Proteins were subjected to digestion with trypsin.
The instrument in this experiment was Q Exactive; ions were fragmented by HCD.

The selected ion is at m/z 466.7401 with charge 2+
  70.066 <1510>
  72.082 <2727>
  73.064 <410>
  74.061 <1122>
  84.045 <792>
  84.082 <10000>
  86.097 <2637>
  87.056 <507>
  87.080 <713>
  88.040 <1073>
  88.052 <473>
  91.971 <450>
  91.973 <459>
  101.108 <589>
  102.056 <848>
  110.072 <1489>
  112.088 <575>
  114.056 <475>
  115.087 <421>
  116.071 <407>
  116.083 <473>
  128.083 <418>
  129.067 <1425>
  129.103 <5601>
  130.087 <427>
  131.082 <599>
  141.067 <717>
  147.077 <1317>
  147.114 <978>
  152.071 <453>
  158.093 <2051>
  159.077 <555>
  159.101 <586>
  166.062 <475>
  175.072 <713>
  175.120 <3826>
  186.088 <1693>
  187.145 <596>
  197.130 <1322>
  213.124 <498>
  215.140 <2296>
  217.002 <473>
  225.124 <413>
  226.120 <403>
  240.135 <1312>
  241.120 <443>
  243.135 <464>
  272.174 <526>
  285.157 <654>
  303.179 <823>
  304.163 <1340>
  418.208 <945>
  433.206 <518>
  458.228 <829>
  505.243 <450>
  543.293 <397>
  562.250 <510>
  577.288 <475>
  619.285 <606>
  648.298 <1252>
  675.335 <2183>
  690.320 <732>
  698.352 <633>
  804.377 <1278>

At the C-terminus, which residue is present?
Arginine, R.

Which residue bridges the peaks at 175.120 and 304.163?
The match is glutamate (E): gap 129.043, residue mass 129.043.

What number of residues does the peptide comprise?
Peptide length = 7 residues.

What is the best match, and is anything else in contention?
KELEEER 99%

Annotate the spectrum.
84.045  imm E-H2O
84.082  imm K-NH3
86.097  imm L/I
101.108  a(1)
102.056  imm E
112.088  imm R-NH3
158.093  y(1)-NH3
175.120  y(1)
240.135  b(2)-H2O
241.120  b(2)-NH3
304.163  y(2)
433.206  y(3)
458.228  p-NH3(2+)
562.250  y(4)
675.335  y(5)
804.377  y(6)

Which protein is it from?
Nuclear mitotic apparatus protein 1 (NUMA1, Q14980), residues 755 to 761 (shared; other genes: 1).